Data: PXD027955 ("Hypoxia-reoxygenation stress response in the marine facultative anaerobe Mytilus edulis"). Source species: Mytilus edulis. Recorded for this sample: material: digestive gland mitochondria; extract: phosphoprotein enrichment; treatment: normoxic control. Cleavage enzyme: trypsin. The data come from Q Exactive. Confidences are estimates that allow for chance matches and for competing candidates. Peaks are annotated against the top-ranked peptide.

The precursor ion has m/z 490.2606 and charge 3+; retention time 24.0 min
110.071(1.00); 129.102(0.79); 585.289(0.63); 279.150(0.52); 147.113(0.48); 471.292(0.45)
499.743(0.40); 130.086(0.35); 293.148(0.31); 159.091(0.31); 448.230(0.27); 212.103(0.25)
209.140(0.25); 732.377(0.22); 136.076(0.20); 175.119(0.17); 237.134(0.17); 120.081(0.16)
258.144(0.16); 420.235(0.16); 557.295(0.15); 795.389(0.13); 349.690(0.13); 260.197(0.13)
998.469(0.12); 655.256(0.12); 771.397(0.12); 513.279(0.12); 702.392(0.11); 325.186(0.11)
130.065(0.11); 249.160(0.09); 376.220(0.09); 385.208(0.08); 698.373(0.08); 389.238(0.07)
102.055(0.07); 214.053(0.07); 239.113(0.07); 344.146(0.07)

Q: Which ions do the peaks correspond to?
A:
Imm-H 110.071
y1-H2O 129.102
y1-NH3 130.086
Imm-Y 136.076
y1 147.113
internal PN 212.103
y2 260.197
b4^2 293.148
internal PNL 325.186
b5^2 349.690
b6^2 385.208
a3 420.235
b3 448.230
y4 471.292
b8^2 499.743
a4 557.295
b4 585.289
b5 698.373
y7 771.397

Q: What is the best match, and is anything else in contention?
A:
* RQYHLANDPNLK (prob. 99%)

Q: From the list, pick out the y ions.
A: y1, y2, y4 and y7.